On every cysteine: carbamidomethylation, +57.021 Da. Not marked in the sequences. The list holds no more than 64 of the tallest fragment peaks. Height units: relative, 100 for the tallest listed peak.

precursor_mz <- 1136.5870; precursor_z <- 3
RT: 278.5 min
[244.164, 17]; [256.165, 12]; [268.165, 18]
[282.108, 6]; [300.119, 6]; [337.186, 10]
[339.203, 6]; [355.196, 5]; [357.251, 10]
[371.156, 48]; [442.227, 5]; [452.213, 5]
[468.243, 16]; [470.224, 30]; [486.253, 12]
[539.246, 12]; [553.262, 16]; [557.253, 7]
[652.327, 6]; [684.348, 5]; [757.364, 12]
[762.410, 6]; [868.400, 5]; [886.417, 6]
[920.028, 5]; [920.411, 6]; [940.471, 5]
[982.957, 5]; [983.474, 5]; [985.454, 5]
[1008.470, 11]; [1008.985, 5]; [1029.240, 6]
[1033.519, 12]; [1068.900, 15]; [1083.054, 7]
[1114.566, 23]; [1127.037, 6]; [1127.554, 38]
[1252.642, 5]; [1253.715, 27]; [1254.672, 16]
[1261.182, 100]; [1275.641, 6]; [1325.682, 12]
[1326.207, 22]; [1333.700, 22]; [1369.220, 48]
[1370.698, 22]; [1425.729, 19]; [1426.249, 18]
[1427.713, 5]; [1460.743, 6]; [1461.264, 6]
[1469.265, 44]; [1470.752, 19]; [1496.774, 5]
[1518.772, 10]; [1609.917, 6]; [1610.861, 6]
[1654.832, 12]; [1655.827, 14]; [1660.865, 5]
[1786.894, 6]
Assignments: 244.164 [y(2)], 256.165 [internal VGV], 268.165 [internal PAV], 282.108 [b(3)-H2O], 300.119 [b(3)], 337.186 [internal EKP-H2O], 355.196 [internal EKP], 357.251 [y(3)], 371.156 [b(4)], 442.227 [a(5)], 452.213 [b(5)-H2O], 470.224 [b(5)], 539.246 [b(6)-H2O], 557.253 [b(6)], 652.327 [b(7)-H2O], 757.364 [b(8)], 868.400 [b(9)-H2O], 886.417 [b(9)], 983.474 [b(10)], 1068.900 [y(32)^3+], 1253.715 [y(13)], 1261.182 [y(25)^2+], 1325.682 [y(26)^2+], 1369.220 [y(27)^2+], 1460.743 [y(29)-NH3^2+], 1469.265 [y(29)^2+], 1609.917 [y(16)]
Ranking:
- DSPAVSLSEPATQQASLDVEKPVGVAASLSDIPK selected as M+1	0.90
Molecular formula: C147H244N38O54
Explained intensity: 54%
Backbone bonds with an ion: 13 of 33
Protein's organism: Homo sapiens
Order not shown by the fragments: D1-S2, A11-D18, V19-K21, P22-D31, P33-K34

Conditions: Taxonomy: Homo sapiens. Experimental condition: material: cell lysate tryptic digest; method: 1D RP UHPLC-MS/MS, 480 min gradient. Proteins were subjected to digestion with trypsin. Peptides were fragmented with HCD.